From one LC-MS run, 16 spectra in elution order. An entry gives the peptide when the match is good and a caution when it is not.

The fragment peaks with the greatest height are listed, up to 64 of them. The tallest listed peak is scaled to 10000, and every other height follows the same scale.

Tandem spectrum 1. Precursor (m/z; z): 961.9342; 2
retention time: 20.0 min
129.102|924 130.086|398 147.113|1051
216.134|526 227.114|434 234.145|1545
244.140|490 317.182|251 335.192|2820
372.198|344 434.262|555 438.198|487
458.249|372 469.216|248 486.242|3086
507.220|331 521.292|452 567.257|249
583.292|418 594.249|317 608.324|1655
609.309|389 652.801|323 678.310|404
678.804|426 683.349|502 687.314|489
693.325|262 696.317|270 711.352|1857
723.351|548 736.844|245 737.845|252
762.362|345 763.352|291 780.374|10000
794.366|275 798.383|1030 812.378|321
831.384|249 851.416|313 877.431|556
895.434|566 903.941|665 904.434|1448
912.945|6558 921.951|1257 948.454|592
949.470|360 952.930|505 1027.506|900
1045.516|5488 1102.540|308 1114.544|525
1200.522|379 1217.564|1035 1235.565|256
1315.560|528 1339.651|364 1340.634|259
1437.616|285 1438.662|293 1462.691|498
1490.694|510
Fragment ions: 780.374 b7-H3PO4 | 912.945 precursor-H3PO4^2 | 1045.516 y10 | 486.242 b4 | 335.192 y3 | 711.352 b6 | 608.324 y6 | 234.145 y2 | 147.113 y1 | 1217.564 b11-H3PO4 | 129.102 y1-H2O | 1027.506 y10-H2O | 948.454 y9 | 877.431 b8-H3PO4 | 434.262 y4 | 723.351 y7 | 216.134 y2-H2O | 1114.544 y11-H3PO4 | 1490.694 b14-H3PO4 | 952.930 precursor-H2O^2 | 244.140 b2 | 438.198 int(PPQD) | 521.292 y5 | 227.114 b2-NH3 | 583.292 b5 | 130.086 y1-NH3 | 1200.522 b10 | 458.249 a4 | 1339.651 y13-H3PO4 | 372.198 b3 | 652.801 b12-H3PO4^2 | 851.416 y8 | 1102.540 b10-H3PO4 | 1437.616 y13 | 696.317 b13-H3PO4^2 | 317.182 y3-H2O | 469.216 b4-NH3
Peptide candidates:
  SRQNPQS(ph)PPQDSSVTSK 0.99
Molecular formula: C74H124N25O33P
Matched intensity: 79%
Taxon: Homo sapiens
Order taken from the database: S1-R2

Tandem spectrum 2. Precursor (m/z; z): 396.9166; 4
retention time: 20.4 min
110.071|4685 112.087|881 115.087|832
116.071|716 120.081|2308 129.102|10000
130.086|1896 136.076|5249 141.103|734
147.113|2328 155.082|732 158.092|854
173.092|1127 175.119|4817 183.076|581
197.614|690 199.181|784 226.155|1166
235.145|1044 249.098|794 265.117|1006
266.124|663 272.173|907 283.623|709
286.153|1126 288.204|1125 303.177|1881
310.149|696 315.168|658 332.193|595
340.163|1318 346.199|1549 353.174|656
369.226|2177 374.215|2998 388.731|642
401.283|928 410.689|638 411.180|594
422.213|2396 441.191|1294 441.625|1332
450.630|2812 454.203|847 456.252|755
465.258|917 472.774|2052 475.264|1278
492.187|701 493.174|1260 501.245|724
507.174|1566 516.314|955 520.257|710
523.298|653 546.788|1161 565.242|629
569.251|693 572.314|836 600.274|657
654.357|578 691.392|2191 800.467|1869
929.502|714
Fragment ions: 175.119 y1 | 374.215 y3 | 450.630 b8^2 | 303.177 y2 | 507.174 b9^2 | 441.625 b8-H2O^2 | 475.264 y4 | 286.153 y2-NH3 | 112.087 immonium R-NH3 | 158.092 y1-NH3 | 454.203 y8-H2O^2 | 572.314 y5 | 315.168 b3 | 410.689 y7-H2O^2 | 411.180 y7-NH3^2
Peptide candidates:
  AKDDDDSDIPTAQR with a calcium ion in place of two protons (+37.947 Da); the site is not settled 0.90
Taxon: Homo sapiens

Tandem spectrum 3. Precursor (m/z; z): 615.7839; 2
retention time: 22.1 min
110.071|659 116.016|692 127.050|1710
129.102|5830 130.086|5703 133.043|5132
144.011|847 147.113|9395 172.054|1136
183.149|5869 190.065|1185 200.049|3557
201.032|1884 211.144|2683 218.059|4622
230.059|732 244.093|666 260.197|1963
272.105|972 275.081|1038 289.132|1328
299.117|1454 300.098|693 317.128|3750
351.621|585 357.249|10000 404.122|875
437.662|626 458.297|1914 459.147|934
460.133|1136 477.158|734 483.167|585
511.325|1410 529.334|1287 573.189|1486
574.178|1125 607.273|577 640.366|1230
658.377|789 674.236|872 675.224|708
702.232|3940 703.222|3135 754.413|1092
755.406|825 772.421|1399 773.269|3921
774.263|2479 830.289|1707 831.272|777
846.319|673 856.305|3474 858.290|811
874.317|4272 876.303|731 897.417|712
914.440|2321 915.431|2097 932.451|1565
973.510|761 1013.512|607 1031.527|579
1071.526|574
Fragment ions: 357.249 y3 | 147.113 y1 | 183.149 int(PI-CO) | 129.102 y1-H2O | 130.086 y1-NH3 | 133.043 a1 | 218.059 b2 | 874.317 b8 | 702.232 b6 | 773.269 b7 | 317.128 b3 | 200.049 b2-H2O | 856.305 b8-H2O | 211.144 int(PI) | 914.440 y8 | 260.197 y2 | 458.297 y4 | 573.189 b5-H2O | 299.117 b3-H2O | 511.325 y5-H2O | 289.132 a3 | 529.334 y5 | 640.366 y6 | 190.065 a2 | 574.178 b5-NH3 | 754.413 y7 | 275.081 int(C(cam)N) | 459.147 b4-H2O | 674.236 a6 | 477.158 b4 | 897.417 y8-NH3 | 846.319 a8 | 1013.512 y9 | 607.273 precursor-NH3^2
Peptide candidates:
  C(cam)GVC(cam)NE(-h2o)ATPIK 0.80
  another sequence or form 0.20

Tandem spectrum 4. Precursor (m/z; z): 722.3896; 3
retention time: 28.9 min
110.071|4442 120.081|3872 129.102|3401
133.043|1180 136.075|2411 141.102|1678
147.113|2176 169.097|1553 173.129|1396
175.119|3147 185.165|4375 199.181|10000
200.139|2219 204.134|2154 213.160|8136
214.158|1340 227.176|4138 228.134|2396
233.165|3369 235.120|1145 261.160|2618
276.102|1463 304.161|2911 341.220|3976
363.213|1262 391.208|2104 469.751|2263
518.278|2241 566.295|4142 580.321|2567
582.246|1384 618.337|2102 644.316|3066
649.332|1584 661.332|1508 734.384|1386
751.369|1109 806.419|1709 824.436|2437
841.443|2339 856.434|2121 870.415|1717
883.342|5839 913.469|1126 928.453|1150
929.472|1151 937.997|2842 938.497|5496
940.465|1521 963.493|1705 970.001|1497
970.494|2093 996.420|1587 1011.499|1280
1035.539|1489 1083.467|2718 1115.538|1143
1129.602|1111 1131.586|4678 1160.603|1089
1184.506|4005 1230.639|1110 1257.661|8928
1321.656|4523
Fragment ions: 199.181 a2 | 1257.661 y13-CH4SO | 938.497 y19-CH4SO^2+i | 1321.656 y13 | 110.071 immonium H | 227.176 b2 | 341.220 b3 | 644.316 y6 | 937.997 y19-CH4SO^2 | 824.436 y17-CH4SO^2 | 856.434 y17^2 | 391.208 int(GPVH) | 870.415 y8 | 970.001 y19^2 | 1160.603 y12-CH4SO
Peptide candidates:
  IINLGPVHPGPLSPEPQPM(ox)GV 0.40
  another sequence or form 0.60

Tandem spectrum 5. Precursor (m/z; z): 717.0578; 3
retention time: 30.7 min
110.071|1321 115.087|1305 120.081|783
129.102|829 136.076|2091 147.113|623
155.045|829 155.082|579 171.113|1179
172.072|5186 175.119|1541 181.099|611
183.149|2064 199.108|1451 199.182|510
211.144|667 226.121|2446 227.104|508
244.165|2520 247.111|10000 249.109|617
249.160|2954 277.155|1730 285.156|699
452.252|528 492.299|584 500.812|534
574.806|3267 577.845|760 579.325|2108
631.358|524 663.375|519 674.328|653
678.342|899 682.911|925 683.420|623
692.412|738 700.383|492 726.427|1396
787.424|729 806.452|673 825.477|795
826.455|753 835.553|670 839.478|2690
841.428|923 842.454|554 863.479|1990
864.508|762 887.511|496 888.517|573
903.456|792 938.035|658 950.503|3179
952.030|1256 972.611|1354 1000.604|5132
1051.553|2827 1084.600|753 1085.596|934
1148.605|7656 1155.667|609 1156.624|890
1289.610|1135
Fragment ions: 247.111 y2 | 1000.604 b9 | 839.478 b16^2 | 726.427 b14^2 | 972.611 a9 | 110.071 immonium H | 952.030 b18^2 | 682.911 b13^2 | 577.845 b11^2 | 285.156 int(NLG) | 452.252 int(PGPLS)
Peptide candidates:
  RIINLGPVHPGPLSPEPQPM 0.90
Molecular formula: C97H157N27O26S
Matched intensity: 27%
Taxon: Homo sapiens
Order taken from the database: R1-H9, P10-G11, P12-L13, P15-E16, P17-Q18, P19-M20

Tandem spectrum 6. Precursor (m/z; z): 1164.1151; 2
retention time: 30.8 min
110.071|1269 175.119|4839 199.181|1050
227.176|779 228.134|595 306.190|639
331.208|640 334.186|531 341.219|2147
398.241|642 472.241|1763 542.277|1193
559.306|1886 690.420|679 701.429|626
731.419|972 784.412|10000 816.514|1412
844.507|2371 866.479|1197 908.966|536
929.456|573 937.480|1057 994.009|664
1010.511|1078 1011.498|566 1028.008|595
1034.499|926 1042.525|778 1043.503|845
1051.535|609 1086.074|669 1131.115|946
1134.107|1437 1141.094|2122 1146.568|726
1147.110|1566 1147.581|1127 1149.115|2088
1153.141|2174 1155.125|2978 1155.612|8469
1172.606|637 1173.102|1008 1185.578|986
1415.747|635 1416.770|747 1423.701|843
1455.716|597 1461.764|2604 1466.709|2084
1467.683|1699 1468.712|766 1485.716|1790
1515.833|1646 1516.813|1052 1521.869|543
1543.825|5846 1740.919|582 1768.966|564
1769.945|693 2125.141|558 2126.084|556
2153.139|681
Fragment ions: none made
Peptide candidates: no peptide assigned

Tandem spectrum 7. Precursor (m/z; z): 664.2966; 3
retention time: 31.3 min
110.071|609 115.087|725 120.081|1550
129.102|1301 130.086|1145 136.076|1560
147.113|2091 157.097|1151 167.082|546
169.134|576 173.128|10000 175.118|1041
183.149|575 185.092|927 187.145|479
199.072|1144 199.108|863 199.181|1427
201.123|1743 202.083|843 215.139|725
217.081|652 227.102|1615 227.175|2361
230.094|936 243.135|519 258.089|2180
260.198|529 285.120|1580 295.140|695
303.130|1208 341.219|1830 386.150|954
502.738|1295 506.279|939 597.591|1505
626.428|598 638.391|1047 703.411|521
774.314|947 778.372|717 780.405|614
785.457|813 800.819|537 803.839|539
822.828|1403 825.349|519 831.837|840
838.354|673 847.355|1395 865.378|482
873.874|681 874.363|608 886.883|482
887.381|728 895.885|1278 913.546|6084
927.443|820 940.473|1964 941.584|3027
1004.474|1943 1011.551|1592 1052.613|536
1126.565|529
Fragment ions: 173.128 a2 | 147.113 y1 | 201.123 b2 | 597.591 y16^3 | 847.355 y15^2 | 129.102 y1-H2O | 895.885 y16^2 | 303.130 y5-NH3^2 | 130.086 y1-NH3 | 887.381 y16-H2O^2+i | 838.354 y15-H2O^2 | 803.839 y14^2 | 886.883 y16-H2O^2
Peptide candidates:
  SLPSVETLGC(cam)TSVIC(cam)SDK plus a calcium ion in place of two protons (+37.947 Da), site not determined 0.40
  another sequence or form 0.60

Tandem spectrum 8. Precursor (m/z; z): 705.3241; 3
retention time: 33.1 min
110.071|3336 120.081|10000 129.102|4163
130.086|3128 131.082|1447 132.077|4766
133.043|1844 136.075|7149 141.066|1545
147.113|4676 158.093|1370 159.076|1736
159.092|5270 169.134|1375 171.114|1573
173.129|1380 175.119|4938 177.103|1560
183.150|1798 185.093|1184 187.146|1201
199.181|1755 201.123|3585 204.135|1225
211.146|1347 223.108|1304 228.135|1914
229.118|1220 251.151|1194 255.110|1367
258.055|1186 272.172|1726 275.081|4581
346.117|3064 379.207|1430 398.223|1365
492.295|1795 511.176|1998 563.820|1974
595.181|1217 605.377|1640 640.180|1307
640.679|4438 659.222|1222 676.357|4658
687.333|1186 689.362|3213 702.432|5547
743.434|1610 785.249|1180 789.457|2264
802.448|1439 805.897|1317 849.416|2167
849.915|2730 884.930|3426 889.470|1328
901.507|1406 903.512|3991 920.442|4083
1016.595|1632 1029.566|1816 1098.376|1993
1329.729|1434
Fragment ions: 120.081 immonium F | 702.432 y6 | 175.119 y1 | 275.081 b2 | 920.442 y18^2 | 903.512 y8 | 884.930 y17^2 | 346.117 b3 | 849.915 y16^2+i | 789.457 y7 | 849.416 y16^2 | 1098.376 b11 | 133.043 immonium C(cam) | 492.295 y4 | 605.377 y5 | 1016.595 y9 | 1329.729 y12 | 379.207 y3 | 158.093 y1-NH3 | 805.897 y15^2 | 258.055 b2-NH3 | 785.249 b8
Peptide candidates:
  NC(cam)AASGSDPTDLNSPLLFGR + a sodium ion in place of a proton (+21.982 Da) (site open) 0.90
Taxon: Homo sapiens

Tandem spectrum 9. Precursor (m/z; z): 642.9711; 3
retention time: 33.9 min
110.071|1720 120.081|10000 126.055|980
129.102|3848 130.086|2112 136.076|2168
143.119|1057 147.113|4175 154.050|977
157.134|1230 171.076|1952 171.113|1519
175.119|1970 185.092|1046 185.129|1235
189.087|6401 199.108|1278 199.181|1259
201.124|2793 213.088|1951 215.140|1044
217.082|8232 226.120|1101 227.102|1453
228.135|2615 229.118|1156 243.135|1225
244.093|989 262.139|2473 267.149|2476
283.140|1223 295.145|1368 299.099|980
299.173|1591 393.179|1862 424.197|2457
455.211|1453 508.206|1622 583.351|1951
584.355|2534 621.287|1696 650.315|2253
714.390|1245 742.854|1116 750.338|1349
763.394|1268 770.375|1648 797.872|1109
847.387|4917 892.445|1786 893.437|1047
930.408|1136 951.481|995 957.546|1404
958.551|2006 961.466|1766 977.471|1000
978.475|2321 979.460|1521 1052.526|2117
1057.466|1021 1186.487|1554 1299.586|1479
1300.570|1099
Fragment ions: 217.082 b2 | 189.087 a2 | 847.387 y7 | 147.113 y1 | 129.102 y1-H2O | 262.139 y2 | 424.197 y7^2 | 130.086 y1-NH3 | 393.179 y3 | 892.445 b8 | 961.466 b9-H2O | 621.287 y5 | 508.206 y4 | 299.173 int(VQA) | 1186.487 y10 | 979.460 b9 | 1299.586 y11 | 455.211 int(PELD) | 750.338 y6 | 930.408 y8-H2O | 797.872 y14-NH3^2 | 951.481 a9
Peptide candidates:
  SEVQAIIESTPELDMDK + a sodium ion in place of a proton (+21.982 Da) (site open) 0.90
Taxon: Homo sapiens

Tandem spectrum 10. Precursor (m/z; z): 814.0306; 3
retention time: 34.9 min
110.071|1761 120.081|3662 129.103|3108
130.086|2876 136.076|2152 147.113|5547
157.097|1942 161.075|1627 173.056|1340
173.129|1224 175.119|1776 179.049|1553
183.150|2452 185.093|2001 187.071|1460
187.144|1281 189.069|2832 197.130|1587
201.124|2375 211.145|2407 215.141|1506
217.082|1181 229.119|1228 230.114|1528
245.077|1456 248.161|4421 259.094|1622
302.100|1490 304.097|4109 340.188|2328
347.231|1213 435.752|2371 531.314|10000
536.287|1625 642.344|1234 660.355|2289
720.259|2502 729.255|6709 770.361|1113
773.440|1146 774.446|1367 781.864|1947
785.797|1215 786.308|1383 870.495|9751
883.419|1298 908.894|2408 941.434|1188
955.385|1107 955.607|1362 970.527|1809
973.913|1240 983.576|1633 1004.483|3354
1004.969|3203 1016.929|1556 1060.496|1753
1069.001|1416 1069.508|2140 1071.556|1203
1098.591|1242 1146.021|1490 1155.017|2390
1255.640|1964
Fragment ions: 531.314 y5 | 870.495 y8 | 147.113 y1 | 248.161 y2 | 304.097 b3 | 1004.483 y19^2 | 129.103 y1-H2O | 130.086 y1-NH3 | 189.069 b2 | 183.150 int(LP-CO) | 211.145 int(LP) | 1155.017 y22^2 | 201.124 int(VT) | 435.752 y8^2 | 340.188 int(PLE) | 660.355 y6 | 1069.508 y20^2+i | 185.093 int(PS) | 157.097 int(PS-CO) | 1060.496 y20-NH3^2 | 983.576 y9 | 161.075 a2 | 302.100 int(GDE) | 1146.021 y22-H2O^2 | 187.071 int(EG) | 245.077 int(DE) | 1069.001 y20^2 | 173.056 int(GD) | 1098.591 y10 | 642.344 y6-H2O | 229.119 int(DL) | 173.129 int(VT-CO) | 347.231 y3 | 217.082 int(ES) | 773.440 y7
Peptide candidates:
  MGDEGGESELLGEDLPLEPSVTK plus a calcium ion in place of two protons (+37.947 Da), site not determined 0.90
Taxon: Homo sapiens

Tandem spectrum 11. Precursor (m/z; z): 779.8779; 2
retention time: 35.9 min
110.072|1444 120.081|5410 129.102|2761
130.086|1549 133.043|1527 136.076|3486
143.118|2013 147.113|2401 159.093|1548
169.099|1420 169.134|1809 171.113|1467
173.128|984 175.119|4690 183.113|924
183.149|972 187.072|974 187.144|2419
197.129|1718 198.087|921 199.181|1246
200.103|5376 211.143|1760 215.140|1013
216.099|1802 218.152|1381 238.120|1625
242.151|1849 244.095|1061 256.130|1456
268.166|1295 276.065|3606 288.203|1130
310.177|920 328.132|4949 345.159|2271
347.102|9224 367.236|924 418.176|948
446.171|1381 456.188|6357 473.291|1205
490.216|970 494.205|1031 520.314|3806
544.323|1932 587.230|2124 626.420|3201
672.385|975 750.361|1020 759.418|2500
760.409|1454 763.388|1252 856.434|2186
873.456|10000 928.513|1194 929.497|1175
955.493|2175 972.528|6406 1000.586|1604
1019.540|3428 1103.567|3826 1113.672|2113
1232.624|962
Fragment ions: 873.456 y8 | 972.528 y9 | 456.188 b4 | 328.132 b3 | 175.119 y1 | 1103.567 y10 | 759.418 y7 | 345.159 int(MVN) | 856.434 y8-NH3 | 955.493 y9-NH3 | 587.230 b5 | 544.323 y5 | 473.291 y4 | 288.203 y2 | 672.385 y6
Peptide candidates:
  C(pyrocam)IAQMVNSQAANIR 0.70
  another sequence or form 0.30

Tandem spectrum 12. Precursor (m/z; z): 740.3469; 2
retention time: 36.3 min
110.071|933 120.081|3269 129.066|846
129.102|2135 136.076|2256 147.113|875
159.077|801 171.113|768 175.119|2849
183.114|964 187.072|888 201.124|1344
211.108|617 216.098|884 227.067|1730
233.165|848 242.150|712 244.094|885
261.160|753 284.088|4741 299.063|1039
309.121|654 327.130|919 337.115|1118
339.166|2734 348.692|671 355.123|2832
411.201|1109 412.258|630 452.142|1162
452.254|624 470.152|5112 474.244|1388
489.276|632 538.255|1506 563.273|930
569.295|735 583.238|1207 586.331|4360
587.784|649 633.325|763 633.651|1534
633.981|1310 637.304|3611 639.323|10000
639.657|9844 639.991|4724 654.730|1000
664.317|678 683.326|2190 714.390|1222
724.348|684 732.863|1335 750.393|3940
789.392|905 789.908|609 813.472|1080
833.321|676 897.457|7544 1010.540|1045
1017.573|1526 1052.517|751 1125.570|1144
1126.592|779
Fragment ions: 897.457 y7 | 470.152 b5 | 284.088 b3 | 750.393 y6 | 637.304 y5 | 120.081 immonium F | 175.119 y1 | 355.123 b4 | 136.076 immonium Y | 227.067 b2 | 474.244 y4 | 583.238 b6 | 452.142 b5-H2O | 1125.570 y9 | 337.115 b4-H2O | 1010.540 y8 | 327.130 a4 | 244.094 int(GAD)
Peptide candidates:
  EN(-nh3)GADIFLYNANR 0.70
  another sequence or form 0.30

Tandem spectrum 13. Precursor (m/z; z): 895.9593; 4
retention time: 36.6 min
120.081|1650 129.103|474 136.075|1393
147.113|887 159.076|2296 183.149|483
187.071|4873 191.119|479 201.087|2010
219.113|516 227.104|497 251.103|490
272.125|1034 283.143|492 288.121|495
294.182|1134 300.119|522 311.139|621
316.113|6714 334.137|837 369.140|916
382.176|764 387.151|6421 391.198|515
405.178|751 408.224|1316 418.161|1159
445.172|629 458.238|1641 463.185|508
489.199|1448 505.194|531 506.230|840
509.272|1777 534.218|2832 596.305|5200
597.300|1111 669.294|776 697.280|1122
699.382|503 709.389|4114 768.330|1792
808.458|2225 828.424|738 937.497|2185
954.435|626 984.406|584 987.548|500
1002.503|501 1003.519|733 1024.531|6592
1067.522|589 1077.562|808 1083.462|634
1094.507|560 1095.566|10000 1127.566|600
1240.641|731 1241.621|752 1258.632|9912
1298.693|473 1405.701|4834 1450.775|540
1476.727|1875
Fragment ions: 458.238 y4 | 828.424 y7 | 1240.641 y11 | 1127.566 y10 | 1094.507 b11 | 1450.775 y13 | 699.382 y6
Peptide candidates:
  ARDPAPC(cam)PASAPEQPSVPTSLPLIAEVEQLPEGR at M+1 0.60
  another sequence or form 0.40

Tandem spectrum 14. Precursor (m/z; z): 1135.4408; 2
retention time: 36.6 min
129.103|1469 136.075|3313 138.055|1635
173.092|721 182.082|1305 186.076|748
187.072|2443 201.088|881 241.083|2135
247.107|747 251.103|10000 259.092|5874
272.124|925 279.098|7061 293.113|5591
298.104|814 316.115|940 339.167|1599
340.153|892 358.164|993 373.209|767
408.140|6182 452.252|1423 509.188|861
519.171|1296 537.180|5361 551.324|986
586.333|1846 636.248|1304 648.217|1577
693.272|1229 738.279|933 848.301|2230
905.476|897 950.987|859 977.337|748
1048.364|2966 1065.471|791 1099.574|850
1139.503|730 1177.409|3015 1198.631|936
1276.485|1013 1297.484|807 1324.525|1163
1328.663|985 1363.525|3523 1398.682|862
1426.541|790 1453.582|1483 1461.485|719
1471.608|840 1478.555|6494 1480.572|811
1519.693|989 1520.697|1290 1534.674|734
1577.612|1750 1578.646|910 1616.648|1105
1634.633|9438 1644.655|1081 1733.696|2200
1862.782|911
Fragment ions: 251.103 a2 | 1634.633 y15 | 279.098 b2 | 1478.555 y13 | 408.140 b3 | 259.092 int(EE) | 293.113 y2-H2O | 537.180 b4 | 1363.525 y12 | 136.075 immonium Y | 1177.409 y10 | 1048.364 y9 | 187.072 int(EG) | 848.301 y7 | 1733.696 y16 | 241.083 int(EE-H2O) | 1577.612 y14 | 648.217 y5 | 182.082 y1 | 636.248 b5 | 519.171 y4 | 693.272 b6 | 1616.648 y15-H2O | 1276.485 y11 | 358.164 int(EEV) | 316.115 int(EEG) | 272.124 int(GVD) | 340.153 int(EEV-H2O) | 201.088 int(EA) | 509.188 a4 | 298.104 int(EEG-H2O) | 977.337 y8 | 173.092 int(EA-CO)
Peptide candidates:
  DYEEVGVDSVEAEAEEGEEY with a sodium ion in place of a proton (+21.982 Da); the site is not settled 0.90
Taxon: Homo sapiens

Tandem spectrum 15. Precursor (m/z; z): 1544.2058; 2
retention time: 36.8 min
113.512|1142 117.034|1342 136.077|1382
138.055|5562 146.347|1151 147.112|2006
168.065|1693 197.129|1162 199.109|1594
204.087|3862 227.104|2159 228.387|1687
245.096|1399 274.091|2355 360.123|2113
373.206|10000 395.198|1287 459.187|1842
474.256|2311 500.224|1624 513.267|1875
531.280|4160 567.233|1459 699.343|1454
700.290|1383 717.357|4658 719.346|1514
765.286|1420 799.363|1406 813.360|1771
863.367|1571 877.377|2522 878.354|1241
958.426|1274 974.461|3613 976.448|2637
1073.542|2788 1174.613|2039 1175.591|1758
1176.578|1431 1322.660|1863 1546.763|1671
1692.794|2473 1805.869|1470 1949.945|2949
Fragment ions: 373.206 y3 | 717.357 y6 | 531.280 y5 | 974.461 y8 | 1073.542 y9 | 976.448 b9 | 474.256 y4 | 227.104 int(PE) | 360.123 int(PM(ox)N(deam)) | 147.112 y1 | 513.267 y5-H2O | 459.187 b4 | 199.109 int(TP) | 863.367 b8 | 699.343 y6-H2O | 799.363 b8-CH4SO | 245.096 int(PM(ox)) | 136.077 immonium Y | 958.426 b9-H2O | 197.129 b2
Peptide candidates:
  VPM(ox)N(deam)GFAELYGSNGPQSFTVEQWGTPEK 0.85
  another sequence or form 0.15
Molecular formula: C138H199N33O46S
Matched intensity: 51%
Taxon: Homo sapiens
Order taken from the database: V1-P2, M3-N4, G5-E8, Y10-T19, E21-Q22, P26-E27

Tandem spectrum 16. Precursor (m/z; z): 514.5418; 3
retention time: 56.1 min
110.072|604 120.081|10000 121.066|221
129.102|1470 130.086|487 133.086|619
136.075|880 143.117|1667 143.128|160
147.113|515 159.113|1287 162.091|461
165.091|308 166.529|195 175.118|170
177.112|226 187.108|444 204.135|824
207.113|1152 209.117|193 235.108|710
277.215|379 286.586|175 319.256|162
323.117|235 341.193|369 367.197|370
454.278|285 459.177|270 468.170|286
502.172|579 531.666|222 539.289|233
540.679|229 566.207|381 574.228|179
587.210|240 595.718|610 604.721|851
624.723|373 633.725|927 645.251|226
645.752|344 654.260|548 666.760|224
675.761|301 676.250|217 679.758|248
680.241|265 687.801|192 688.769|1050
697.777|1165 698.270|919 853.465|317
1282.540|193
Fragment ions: 120.081 immonium F | 129.102 y1-H2O | 697.777 y14^2 | 207.113 a2 | 688.769 y14-H2O^2 | 136.075 immonium Y | 604.721 y12^2 | 204.135 y2 | 235.108 b2 | 595.718 y12-H2O^2 | 654.260 y13^2 | 147.113 y1 | 130.086 y1-NH3 | 187.108 y2-NH3 | 367.197 y3 | 645.752 y13-NH3^2 | 468.170 y9^2 | 459.177 y9-H2O^2 | 539.289 y5 | 645.251 y13-H2O^2
Peptide candidates:
  FSVSGEGEGDATYGK plus a potassium ion in place of a proton (+37.956 Da), site not determined 0.90
Taxon: Aequorea victoria

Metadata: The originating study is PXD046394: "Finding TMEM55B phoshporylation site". Sample: Homo sapiens. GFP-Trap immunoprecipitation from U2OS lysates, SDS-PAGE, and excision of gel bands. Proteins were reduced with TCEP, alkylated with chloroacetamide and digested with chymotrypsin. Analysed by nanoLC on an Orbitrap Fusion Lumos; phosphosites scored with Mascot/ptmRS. Conditions of this sample: strain: U2OS; material: cells; genotype: TMEM55B wild type-GFP expression (adenovirus); extract: GFP pull-down, gel band, chymotrypsin digest. Instrument = Orbitrap Fusion Lumos; fragmentation = HCD.